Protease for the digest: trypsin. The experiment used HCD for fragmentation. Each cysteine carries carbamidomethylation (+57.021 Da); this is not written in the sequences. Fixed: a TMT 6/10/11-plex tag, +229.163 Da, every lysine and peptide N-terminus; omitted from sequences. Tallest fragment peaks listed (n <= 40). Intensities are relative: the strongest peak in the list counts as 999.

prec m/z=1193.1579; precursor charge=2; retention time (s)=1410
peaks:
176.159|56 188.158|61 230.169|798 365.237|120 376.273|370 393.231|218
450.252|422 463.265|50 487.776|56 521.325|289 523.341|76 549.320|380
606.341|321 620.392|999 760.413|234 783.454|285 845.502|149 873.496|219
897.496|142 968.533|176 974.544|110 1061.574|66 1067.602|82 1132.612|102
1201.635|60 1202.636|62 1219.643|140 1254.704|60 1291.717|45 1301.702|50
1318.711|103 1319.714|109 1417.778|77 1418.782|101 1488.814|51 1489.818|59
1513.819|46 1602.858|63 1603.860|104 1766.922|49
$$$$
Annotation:
* 376.27 = y1 +K
* 523.34 = y2 +F
* 620.39 = y3 +P
* 783.45 = y4 +Y
* 897.50 = y5 +N
* 968.53 = y6 +A
* 1067.60 = y7 +V
* 393.23 = b1 +Y
* 450.25 = b2 +G
* 549.32 = b3 +V
* 606.34 = b4 +G
* 760.41 = b6 +PG
* 873.50 = b7 +I
* 974.54 = b8 +T
* 1061.57 = b9 +S
* 1132.61 = b10 +A
* 1219.64 = b11 +S
* 1318.71 = b12 +V
* 1417.78 = b13 +V
* 1488.81 = b14 +A
* 1602.86 = b15 +N
* 1201.64 = b11-18
* 365.24 = a1
* 521.33 = a3
* 845.50 = a7
* 230.17 = tag ion
* 1202.64 = b11-18 isotope
* 1319.71 = b12 isotope
* 1418.78 = b13 isotope
* 1489.82 = b14 isotope
* 1603.86 = b15 isotope
Candidates, best first: {"YGVGPGITSASVVANYPFK": "99%"}
Modified residues: only the fixed ones; Precursor error: -5.6 ppm; Share of listed intensity explained: 93%; Bonds covered: 17 of 18; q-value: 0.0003; Neutral mass: 2384.301 Da; Order not fixed by the main ion series: P5-G6